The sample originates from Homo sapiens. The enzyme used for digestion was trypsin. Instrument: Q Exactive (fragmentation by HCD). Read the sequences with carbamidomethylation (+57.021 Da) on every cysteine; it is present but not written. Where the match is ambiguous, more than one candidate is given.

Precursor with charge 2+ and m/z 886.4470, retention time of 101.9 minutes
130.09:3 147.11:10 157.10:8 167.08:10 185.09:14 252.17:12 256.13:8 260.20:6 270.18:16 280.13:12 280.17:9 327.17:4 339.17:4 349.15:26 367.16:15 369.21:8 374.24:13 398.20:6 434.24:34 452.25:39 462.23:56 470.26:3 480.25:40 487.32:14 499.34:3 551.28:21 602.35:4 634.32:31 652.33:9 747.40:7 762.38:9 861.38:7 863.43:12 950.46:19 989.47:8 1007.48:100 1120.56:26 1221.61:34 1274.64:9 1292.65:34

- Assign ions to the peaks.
  147.11 is y1+ +K | 260.20 is y2+ +L | 374.24 is y3+ +N | 487.32 is y4+ +L | 602.35 is y5+ +D | 762.38 is y6+ +C | 863.43 is y7+ +T | 950.46 is y8+ +S | 1007.48 is y9+ +G | 1120.56 is y10+ +I | 1221.61 is y11+ +T | 1292.65 is y12+ +A | 280.13 is b3+ +(-17.03)-QAP | 367.16 is b4+ +S | 480.25 is b5+ +I | 551.28 is b6+ +A | 652.33 is b7+ +T | 130.09 is y1-NH3+ | 989.47 is y9-H2O+ | 1274.64 is y12-H2O+ | 349.15 is b4-H2O+ | 462.23 is b5-H2O+ | 634.32 is b7-H2O+ | 747.40 is b8-H2O+ | 339.17 is a4+ | 452.25 is a5+ | 157.10 is internal-PS-CO | 167.08 is internal-PS-H2O | 185.09 is internal-PS | 256.13 is internal-APS | 369.21 is internal-APSI | 470.26 is internal-PSIAT

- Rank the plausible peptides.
  (-17.03)-QAPSIATIGSTCDLNLK [99%]